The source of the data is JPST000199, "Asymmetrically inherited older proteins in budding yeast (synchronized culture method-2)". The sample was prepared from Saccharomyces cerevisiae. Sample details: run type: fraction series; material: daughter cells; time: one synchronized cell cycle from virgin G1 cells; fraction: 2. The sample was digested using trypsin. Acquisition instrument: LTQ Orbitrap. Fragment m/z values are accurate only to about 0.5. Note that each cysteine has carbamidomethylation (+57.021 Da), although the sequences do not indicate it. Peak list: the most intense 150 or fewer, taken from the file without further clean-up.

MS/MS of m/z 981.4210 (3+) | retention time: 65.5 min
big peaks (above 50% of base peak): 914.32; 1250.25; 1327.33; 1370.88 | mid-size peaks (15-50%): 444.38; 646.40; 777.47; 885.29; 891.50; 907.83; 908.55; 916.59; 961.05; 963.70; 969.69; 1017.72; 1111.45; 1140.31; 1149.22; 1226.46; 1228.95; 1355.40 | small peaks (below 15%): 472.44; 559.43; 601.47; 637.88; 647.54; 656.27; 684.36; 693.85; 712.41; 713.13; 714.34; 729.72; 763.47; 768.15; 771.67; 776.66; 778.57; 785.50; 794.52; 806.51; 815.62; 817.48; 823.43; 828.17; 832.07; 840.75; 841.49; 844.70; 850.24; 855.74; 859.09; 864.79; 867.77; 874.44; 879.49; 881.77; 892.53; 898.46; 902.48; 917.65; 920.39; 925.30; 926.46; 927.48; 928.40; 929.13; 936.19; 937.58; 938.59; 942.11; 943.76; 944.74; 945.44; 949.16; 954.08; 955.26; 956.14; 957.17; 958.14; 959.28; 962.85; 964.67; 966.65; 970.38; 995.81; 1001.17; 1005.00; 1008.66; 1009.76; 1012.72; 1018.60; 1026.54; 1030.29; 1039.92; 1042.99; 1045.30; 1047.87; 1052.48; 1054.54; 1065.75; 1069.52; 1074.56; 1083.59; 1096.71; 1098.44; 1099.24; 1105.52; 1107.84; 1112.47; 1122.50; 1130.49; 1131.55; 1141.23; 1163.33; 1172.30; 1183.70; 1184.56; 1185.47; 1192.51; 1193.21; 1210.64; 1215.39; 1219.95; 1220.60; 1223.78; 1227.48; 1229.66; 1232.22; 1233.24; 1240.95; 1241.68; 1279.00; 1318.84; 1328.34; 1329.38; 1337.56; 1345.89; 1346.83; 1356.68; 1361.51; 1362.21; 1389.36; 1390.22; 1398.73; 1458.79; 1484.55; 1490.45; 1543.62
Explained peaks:
y4 444.38
y5 +D 559.43
y6 +S 646.40
y7 +M 777.47
y8 +N 891.50
y9 +Y 1054.54
y10 +G 1111.45
y11 +D 1226.46
y18^2 1042.99
y20^2 +EE 1172.30
y21^2 +N 1228.95
y23^2 +PV 1327.33
y23^3 885.29
y24^2 +S 1370.88
y24^3 914.32
b15^2 859.09
b16^2 +D 916.59
b18^2 +GY 1026.54
b19^2 +N 1083.59
b20^2 +M 1149.22
b22^2 +SD 1250.25
b24^2 +PI 1355.40
b25^2 +S 1398.73
b7-NH3 712.41
b10-H2O 1069.52
b19-H2O^2 1074.56
y6 13C 647.54
y7 13C 778.57
y8 13C 892.53
y10 13C 1112.47
y11 13C 1227.48
Sequences that fit:
1. TTSPVNEEDNKNEEEDGYNMSDPISK: 99%
Monoisotopic mass: 2941.2407 Da
Mass error: +0.2 ppm
Share of listed intensity explained: 50%
Bond coverage: 15 of 25
Measured neutral mass: 2941.241 Da
Residues whose order the peaks leave open: P4-V5, D9-E15, P23-I24